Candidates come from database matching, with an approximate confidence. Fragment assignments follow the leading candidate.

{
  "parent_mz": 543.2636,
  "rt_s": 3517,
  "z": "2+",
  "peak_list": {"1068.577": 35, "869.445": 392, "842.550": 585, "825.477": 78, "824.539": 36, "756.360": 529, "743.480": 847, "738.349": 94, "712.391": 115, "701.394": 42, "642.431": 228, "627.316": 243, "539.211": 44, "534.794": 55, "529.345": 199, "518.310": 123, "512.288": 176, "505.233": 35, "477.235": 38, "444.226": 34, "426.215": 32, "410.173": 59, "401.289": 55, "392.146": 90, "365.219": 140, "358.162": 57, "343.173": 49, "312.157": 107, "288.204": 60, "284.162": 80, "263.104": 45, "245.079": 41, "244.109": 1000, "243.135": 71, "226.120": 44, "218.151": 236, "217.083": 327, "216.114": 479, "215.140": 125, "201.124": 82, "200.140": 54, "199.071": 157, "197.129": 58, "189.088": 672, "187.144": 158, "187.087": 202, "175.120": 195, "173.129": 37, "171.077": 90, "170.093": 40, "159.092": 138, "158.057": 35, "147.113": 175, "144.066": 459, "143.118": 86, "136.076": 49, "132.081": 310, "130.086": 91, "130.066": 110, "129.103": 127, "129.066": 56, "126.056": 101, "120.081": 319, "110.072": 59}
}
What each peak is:
147.113,y1+
218.151,y2+
365.219,y3+
512.288,y4+
627.316,y5+
756.360,y6+
869.445,y7+
217.083,b2+
129.103,y1-H2O+
130.086,y1-NH3+
200.140,y2-H2O+
201.124,y2-NH3+
738.349,y6-H2O+
426.215,y7-H2O++
477.235,y8-NH3++
199.071,b2-H2O+
312.157,b3-H2O+
189.088,a2+
358.162,int(LED)
392.146,int(EDF)
410.173,int(DFF)
505.233,int(LEDF)
120.081,immonium F
Proposed peptides:
* DTLEDFFAK (secure)
Calculated monoisotopic mass: 1084.5077 Da; Error: +4.6 ppm; Neutral mass: 1084.513 Da
Looks chimeric with: GWVTLQLIR, 2+, precursor 543.33. Ions: y1+ 175.120, b2+ 244.109, y2+ 288.204, y3+ 401.289, b4+ 444.226, y4+ 529.345, y5+ 642.431, y6+ 743.480, y7+ 842.550

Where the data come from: The sample is from Arabidopsis thaliana. Experimental condition: strain: Col-0; genotype: wild type; treatment: 15N metabolic labelling. Enzymatic digestion was performed using trypsin. MS/MS on Orbitrap Exploris 240, fragmentation by HCD.